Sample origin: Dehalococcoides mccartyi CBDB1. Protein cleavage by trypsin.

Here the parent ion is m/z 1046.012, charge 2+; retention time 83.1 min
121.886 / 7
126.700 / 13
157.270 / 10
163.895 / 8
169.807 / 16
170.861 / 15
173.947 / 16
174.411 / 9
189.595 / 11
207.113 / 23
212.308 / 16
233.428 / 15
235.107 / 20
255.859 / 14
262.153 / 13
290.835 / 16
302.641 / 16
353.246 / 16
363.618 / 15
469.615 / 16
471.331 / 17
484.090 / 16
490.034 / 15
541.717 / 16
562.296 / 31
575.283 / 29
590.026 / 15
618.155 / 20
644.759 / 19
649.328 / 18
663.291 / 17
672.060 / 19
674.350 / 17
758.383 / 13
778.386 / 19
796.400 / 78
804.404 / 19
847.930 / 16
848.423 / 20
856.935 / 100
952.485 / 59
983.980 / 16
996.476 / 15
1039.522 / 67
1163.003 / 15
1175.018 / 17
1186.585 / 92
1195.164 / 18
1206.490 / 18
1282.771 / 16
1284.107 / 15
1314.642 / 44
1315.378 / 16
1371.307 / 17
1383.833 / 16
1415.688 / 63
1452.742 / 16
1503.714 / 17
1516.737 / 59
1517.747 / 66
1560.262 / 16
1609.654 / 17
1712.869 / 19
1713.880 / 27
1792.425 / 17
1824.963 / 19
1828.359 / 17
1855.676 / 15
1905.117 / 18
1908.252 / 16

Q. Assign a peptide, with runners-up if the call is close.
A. SFGSPVTTQFSGVFSSTQAR
Probability correct: 0.99
Alternatives: -

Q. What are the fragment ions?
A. y5 = 562.296; y6 = 649.328; y7 = 796.400; y9 = 952.485; y10 = 1039.522; y11 = 1186.585; y12 = 1314.642; y13 = 1415.688; y14 = 1516.737; y16 = 1712.869; y16(2+) = 856.935; b2 = 235.107; b6 = 575.283; y7-18 = 778.386; y16-18(2+) = 847.930; y16-17(2+) = 848.423; a2 = 207.113; PVTTQF internal = 674.350; y14 iso1 = 1517.747; y16 iso1 = 1713.880

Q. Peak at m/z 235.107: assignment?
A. Ion b2 is the peak at m/z 235.107: the first 2 residues (SF), charge 1+.